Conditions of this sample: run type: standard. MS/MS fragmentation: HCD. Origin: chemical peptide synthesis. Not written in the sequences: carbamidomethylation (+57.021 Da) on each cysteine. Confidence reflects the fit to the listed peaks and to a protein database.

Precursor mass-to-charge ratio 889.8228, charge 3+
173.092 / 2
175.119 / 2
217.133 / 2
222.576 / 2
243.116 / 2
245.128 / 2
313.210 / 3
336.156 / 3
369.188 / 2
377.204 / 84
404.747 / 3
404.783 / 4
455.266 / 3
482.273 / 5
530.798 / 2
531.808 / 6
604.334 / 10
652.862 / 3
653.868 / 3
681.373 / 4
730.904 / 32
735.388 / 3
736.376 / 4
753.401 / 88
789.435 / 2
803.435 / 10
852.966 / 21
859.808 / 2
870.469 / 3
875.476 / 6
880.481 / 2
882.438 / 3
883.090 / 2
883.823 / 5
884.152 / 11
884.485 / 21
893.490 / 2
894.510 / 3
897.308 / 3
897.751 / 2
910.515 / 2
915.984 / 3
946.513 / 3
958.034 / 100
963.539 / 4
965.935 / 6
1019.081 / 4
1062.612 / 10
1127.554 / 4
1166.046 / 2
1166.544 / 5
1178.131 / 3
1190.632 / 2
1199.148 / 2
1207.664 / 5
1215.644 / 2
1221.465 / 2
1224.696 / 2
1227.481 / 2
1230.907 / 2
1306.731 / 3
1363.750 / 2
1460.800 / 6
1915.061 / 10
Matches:
  RRPEVDPLPFPGPFPAGPLAVAGGPR (90%)
Modified residues: none; Chemical formula: C124H191N35O31; Theoretical neutral mass: 2666.4445 Da; Bond coverage: 11 of 25; Neutral mass: 2666.447 Da; Residues the ladder does not order: P3-D6, P7-L8, P13-F14, P15-A16, P18-P25
Annotation: y1 (175.119), y10 (894.510), y12 (1062.612), y12²⁺ (531.808), y14 (1306.731), y14²⁺ (653.868), y15 (1363.750), y16 (1460.800), y16²⁺ (730.904), y18²⁺ (852.966), y20 (1915.061), y20²⁺ (958.034), y24²⁺ (1178.131), b2 (313.210), b6 (753.401), b6²⁺ (377.204), b8 (963.539), b8²⁺ (482.273), b9²⁺ (530.798), b10 (1207.664), b10²⁺ (604.334), b11²⁺ (652.862), b12²⁺ (681.373), b14²⁺ (803.435), b17²⁺ (915.984), y4-NH3 (369.188), b6-H2O (735.388), b6-NH3 (736.376), b8-NH3 (946.513), b10-NH3 (1190.632), precursor-H2O³⁺ (883.823), precursor-NH3³⁺ (884.152), PF-CO internal (217.133), PF internal (245.128), PLPF internal (455.266), precursor-NH3³⁺ iso1 (884.485)